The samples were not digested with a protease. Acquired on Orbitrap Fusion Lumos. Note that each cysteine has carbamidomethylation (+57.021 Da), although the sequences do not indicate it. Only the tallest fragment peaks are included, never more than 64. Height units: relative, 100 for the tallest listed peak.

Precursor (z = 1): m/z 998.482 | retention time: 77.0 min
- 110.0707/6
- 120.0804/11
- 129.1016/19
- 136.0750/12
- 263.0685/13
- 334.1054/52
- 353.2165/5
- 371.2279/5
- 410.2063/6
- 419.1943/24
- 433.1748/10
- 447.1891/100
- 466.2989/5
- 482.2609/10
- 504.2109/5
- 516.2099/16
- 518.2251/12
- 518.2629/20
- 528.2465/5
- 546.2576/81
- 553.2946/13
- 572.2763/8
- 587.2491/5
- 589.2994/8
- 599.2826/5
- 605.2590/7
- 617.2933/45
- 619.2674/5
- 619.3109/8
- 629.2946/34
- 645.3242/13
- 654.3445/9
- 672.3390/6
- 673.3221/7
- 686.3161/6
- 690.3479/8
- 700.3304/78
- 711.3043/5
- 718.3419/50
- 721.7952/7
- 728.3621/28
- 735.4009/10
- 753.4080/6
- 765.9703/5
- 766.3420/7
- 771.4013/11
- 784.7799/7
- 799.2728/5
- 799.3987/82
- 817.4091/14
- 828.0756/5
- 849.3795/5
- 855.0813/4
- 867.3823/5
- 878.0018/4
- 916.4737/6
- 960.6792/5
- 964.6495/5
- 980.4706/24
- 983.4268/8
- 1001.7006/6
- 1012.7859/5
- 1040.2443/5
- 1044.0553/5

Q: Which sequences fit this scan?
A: DM(ox)ALVATVY
Certainty: confident
Next best: none found

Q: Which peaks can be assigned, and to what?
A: b4 (447.1891) | b8-H2O (799.3987) | b5 (546.2576) | b7-H2O (700.3304) | b3 (334.1054) | b7 (718.3419) | b6 (617.2933) | a4 (419.1943) | p-H2O (980.4706) | a5 (518.2629) | b8 (817.4091) | b6-CH4SO (553.2946) | b2 (263.0685) | Imm-Y (136.0750) | b5-CH4SO (482.2609) | b7-CH4SO (654.3445) | a6 (589.2994) | a7 (690.3479) | b8-CH4SO (753.4080) | b5-H2O (528.2465) | int(VATV) (371.2279) | b6-H2O (599.2826)

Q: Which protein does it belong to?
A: Pre-rRNA-processing protein TSR1 homolog (TSR1, Q2NL82, Homo sapiens), residues 647 to 655.

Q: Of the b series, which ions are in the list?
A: b2, b3, b4, b5, b6, b7 and b8.

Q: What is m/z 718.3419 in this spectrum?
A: m/z 718.3419 is identified as b7, representing the first 7 residues (DMALVAT), charge 1+.

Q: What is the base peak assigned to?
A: The peak at m/z 447.1891 is b4: the first 4 residues (DMAL), charge 1+.